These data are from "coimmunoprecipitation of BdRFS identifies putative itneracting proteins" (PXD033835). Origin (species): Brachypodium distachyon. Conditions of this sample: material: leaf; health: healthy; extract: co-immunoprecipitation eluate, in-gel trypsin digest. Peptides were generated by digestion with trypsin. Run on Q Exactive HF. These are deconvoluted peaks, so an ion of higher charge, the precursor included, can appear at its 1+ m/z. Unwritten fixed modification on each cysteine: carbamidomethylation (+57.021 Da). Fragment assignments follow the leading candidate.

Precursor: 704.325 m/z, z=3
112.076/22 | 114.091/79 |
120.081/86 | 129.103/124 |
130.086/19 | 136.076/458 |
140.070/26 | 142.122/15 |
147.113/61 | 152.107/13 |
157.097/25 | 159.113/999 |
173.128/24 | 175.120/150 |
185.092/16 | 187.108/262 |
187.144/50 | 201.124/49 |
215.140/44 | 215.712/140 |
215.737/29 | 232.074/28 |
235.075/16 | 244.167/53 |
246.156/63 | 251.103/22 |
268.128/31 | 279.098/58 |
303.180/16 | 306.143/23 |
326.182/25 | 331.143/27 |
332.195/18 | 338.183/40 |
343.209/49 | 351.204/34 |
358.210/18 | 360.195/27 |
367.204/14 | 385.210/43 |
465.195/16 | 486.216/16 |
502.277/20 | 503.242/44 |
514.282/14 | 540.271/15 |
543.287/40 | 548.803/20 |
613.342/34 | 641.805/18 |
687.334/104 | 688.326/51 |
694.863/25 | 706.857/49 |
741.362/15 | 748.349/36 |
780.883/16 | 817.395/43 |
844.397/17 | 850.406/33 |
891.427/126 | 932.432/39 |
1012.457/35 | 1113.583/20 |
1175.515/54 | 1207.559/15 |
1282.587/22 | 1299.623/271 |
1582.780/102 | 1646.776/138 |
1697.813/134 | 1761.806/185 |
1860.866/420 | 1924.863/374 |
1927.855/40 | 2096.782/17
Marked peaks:
y1+ +R	175.12
y2+ +A	246.16
y3+ +P	343.21
y4+ +C	503.24
y7+ +NSL	817.40
y8+ +D	932.43
y11+ +PNR	1299.62
y12++ +L	706.86
y14+ +SM[Oxidation]	1646.78
y15+ +D	1761.81
y16+ +Y	1924.86
y17++ +V	1012.46
b2+ +SV	187.11
b4+ +YD	465.20
y3-NH3+	326.18
y4-NH3+	486.22
y11-NH3+	1282.59
y11-NH3++	641.81
y14-CH4SO+	1582.78
y15-CH4SO+	1697.81
y16-CH4SO+	1860.87
b7-CH4SO+	748.35
a2+	159.11
internal-SL-CO	173.13
internal-SL	201.12
internal-SM[Oxidation]	235.08
internal-YD-CO	251.10
internal-YD	279.10
Imm-Y	136.08
Candidate: SVYDSM[Oxidation]LPNRDNSLCPAR (prob. 99%)
PTMs: oxidation on M6
Molecular formula: C86H139N27O31S2
Calculated mass: 2109.9572 Da
Share of listed intensity explained: 70%
Bond coverage: 12 of 17
Protein: chitinase (LOC100829018, I1I5T0)
Residues: 31-48
Species: Brachypodium distachyon
Observed mass: 2109.953 Da
Residues the ladder does not order: S5-M6, P8-R10, N12-L14